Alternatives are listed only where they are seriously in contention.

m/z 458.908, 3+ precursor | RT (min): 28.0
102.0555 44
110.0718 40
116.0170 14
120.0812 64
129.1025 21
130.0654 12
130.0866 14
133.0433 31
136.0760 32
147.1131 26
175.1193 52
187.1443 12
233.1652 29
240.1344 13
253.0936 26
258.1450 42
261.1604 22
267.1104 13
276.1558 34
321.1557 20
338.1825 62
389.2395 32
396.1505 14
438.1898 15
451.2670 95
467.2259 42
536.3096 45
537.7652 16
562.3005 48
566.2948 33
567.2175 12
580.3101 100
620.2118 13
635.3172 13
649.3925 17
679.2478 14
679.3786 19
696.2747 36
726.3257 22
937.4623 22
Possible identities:
- TIHDVC[Carbamidomethyl]LFIEK (prob. 0.99)
Calculated monoisotopic mass: 1373.7013 Da | Explained intensity: 42% | Residues whose order the peaks leave open: T1-D4
Fragment matches:
- immonium E, 102.0555
- immonium H, 110.0718
- immonium F, 120.0812
- y1-H2O, 129.1025
- y1-NH3, 130.0866
- immonium C(cam), 133.0433
- y1, 147.1131
- a2, 187.1443
- y2-H2O, 258.1450
- y2, 276.1558
- y3, 389.2395
- b4, 467.2259
- y4, 536.3096
- b5, 566.2948
- y5, 649.3925
- b6, 726.3257
Likely interfering peptide: NWHEEVELYR [z=3] - y1 175.1193, y2 338.1825, b3 438.1898, y3 451.2670, y4 580.3101, y5 679.3786, b5 696.2747, y7 937.4623

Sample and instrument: The specimen is from Ursus arctos arctos. Conditions of this sample: material: blood plasma (EDTA); extract: 50K MWCO filter permeate. Protease for the digest: trypsin. Spectra from Q Exactive HF, fragmentation method HCD.